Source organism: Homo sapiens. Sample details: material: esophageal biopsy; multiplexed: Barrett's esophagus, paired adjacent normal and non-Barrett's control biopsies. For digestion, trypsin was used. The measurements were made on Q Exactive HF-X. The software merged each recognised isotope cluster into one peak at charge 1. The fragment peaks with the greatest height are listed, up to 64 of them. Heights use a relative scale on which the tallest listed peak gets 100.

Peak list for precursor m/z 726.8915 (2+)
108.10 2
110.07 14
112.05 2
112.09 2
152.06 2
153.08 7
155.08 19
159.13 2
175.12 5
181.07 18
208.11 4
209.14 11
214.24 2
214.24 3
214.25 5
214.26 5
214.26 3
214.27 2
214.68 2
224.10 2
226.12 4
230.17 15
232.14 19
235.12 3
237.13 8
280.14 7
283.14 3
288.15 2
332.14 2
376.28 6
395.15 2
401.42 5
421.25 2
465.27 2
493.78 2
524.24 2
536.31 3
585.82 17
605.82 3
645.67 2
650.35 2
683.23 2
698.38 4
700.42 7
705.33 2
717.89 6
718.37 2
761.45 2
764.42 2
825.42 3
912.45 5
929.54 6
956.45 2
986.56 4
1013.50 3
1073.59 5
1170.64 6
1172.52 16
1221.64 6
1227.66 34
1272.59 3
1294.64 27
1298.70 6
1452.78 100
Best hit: GPAGPSGPAGK(+229.16)DGR (confidence 0.99)
Mods: a TMT 6/10/11-plex tag on K11
Calculated monoisotopic mass: 1451.7684 Da
Error: +0.0 ppm
Bond coverage: 10 of 13
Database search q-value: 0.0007
Protein: Collagen alpha-2(I) chain (COL1A2, P08123)
Location: 1054-1067
Organism: Homo sapiens
Neutral mass: 1451.768 Da
What each peak is: 1452.78 precursor, 1227.66 y11, 232.14 y2, 155.08 b2, 585.82 y10(2+), 230.17 tag ion, 1298.70 y12, 929.54 y7, 1170.64 y10, 1221.64 b12, 717.89 precursor-H2O(2+), 175.12 y1, 1073.59 y9, 226.12 b3, 698.38 y13(2+), 986.56 y8, 208.11 b3-H2O, 283.14 b4, 605.82 y11-NH3(2+), 718.37 precursor-NH3(2+), 465.27 y7(2+), 112.09 immonium R-NH3, 493.78 y8(2+), 761.45 y5, 524.24 b7